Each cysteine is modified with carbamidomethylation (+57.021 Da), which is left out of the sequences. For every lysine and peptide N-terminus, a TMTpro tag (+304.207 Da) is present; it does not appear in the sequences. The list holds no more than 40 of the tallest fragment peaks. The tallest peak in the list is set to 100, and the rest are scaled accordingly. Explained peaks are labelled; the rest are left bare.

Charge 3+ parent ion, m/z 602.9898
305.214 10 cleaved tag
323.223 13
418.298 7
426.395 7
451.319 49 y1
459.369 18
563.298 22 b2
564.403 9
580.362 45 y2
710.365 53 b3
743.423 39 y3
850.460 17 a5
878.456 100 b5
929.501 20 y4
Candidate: EEFPAWYEK (99%)
Mods: only the fixed ones; Theoretical neutral mass: 1805.9485 Da; Error: -0.5 ppm; Share of listed intensity explained: 87%; Bonds covered: 6 of 8; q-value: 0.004; Observed mass: 1805.948 Da; Residues the ladder does not order: E1-E2, P4-A5

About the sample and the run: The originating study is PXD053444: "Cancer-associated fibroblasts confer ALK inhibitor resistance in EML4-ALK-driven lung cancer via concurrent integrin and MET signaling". The biological material was derived from Homo sapiens. Sample details: run type: fraction series; extract: whole proteome (no phospho-enrichment); tmt channels: vehicle (DMSO) or ALK inhibitor (AL1), monoculture or coculture with fibroblasts, 4 replicates each; fraction: 13. Protease used: trypsin. Which instrument? Q Exactive.